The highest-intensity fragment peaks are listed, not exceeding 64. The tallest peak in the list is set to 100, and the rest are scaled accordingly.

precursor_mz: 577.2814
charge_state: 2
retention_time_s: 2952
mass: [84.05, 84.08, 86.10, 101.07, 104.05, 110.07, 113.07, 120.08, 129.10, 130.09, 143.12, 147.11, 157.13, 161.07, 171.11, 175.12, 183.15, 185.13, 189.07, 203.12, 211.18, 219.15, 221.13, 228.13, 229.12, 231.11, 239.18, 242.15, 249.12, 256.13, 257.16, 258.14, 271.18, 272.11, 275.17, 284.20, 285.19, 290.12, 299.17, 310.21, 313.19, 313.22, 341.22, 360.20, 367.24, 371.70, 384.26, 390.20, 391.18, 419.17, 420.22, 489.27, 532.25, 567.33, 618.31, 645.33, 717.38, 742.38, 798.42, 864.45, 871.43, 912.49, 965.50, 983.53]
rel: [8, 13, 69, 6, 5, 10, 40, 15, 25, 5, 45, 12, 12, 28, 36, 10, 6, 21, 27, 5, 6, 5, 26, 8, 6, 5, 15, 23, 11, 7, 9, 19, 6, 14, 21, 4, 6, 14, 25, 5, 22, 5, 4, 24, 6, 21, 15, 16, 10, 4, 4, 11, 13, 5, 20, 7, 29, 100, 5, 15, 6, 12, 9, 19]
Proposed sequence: GMTFVEVDQK (high)
Formula: C50H80N12O17S | Error: -0.2 ppm | Share of listed intensity explained: 32% | Cleavages seen: 8 of 9 | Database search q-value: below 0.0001 | Protein match: TRAP dicarboxylate transporter, DctP subunit (Pden_5066, A1BC82) | Location: 289-298 | Species: Paracoccus denitrificans | Measured neutral mass: 1152.548 Da | Order taken from the database: G1-M2
Annotated peaks: 84.05 = imm. E-H2O; 84.08 = imm. K-NH3; 101.07 = imm. Q; 104.05 = imm. M; 120.08 = imm. F; 129.10 = y1-H2O; 130.09 = y1-NH3; 147.11 = y1; 161.07 = a2; 189.07 = b2; 257.16 = y2-H2O; 258.14 = y2-NH3; 272.11 = b3-H2O; 275.17 = y2; 290.12 = b3; 390.20 = y3; 419.17 = b4-H2O; 489.27 = y4; 618.31 = y5; 717.38 = y6; 864.45 = y7; 965.50 = y8
Another precursor seems to contribute: AVAGLPLGDGQR (2+, m/z 577.32): 171.11 = b2; 175.12 = y1; 242.15 = b3; 299.17 = b4; 360.20 = y3; 532.25 = y5; 645.33 = y6; 742.38 = y7; 912.49 = y9; 983.53 = y10

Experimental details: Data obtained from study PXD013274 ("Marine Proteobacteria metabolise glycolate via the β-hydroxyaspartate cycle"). Sample species: Paracoccus denitrificans PD1222. Sample conditions: strain: PD1222; material: cells; time: mid-exponential phase; extract: SDS lysate, tryptic peptides (SP3). Digested with trypsin. The peptides were measured on Q Exactive.